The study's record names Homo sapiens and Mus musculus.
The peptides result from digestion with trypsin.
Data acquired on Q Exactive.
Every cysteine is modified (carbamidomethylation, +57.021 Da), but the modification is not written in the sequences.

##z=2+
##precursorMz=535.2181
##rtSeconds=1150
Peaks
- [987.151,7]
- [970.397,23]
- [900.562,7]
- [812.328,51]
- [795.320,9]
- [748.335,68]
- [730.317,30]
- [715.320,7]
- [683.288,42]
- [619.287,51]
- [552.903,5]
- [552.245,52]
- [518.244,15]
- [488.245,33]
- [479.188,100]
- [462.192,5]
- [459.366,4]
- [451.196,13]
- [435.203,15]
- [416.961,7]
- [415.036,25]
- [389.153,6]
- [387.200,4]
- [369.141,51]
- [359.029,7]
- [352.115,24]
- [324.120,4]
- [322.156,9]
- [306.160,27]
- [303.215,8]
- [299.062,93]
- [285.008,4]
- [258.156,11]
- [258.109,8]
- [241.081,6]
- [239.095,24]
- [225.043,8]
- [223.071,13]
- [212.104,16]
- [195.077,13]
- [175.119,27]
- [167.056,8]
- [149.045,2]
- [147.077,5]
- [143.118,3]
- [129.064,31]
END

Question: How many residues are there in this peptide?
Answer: The peptide has 8 residues.

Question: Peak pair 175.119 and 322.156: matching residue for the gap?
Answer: The interval measures 147.037 and matches methionine (M) with oxidation, residue mass 147.035.

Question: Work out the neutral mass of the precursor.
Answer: 1068.422 Da, calculated as (m/z − 1.00728) × 2.

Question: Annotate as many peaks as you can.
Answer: 175.119: y1, 241.081: b2-17, 258.109: b2, 258.156: y2-64, 322.156: y2, 369.141: b3-18, 387.200: y3-64, 451.196: y3, 488.245: y4-64, 552.245: y4, 619.287: y5-64, 683.288: y5, 748.335: y6-64, 812.328: y6

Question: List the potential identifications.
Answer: EQEMTEM[+15.9949]R - 98%